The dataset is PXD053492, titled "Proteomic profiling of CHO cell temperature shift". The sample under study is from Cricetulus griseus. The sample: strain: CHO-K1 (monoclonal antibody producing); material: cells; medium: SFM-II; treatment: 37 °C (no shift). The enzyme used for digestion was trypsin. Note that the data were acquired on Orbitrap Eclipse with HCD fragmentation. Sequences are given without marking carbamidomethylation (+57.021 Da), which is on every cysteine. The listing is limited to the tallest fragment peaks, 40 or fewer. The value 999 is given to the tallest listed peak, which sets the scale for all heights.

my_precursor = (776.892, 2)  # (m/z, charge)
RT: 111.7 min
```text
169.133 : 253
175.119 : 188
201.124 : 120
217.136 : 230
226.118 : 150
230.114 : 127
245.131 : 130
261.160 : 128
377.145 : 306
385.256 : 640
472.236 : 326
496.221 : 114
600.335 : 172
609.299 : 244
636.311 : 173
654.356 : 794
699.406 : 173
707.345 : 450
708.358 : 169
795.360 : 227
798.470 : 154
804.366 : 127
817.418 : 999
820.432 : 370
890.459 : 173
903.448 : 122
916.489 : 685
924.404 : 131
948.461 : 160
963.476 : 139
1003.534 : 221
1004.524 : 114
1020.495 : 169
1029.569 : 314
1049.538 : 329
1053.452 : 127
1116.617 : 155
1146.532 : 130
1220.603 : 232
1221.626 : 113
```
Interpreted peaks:
y7: 817.418
y6: 654.356
y8: 916.489
y3: 385.256
y9: 1029.569
b4: 377.145
y1: 175.119
Assignment: FGGDFLVYPGDPLR, 99%
Molecular formula: C74H105N17O20
Calculated mass: 1551.7722 Da
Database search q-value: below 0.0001
Measured neutral mass: 1551.769 Da
Residues whose order the peaks leave open: F1-D4, P9-D11, P12-L13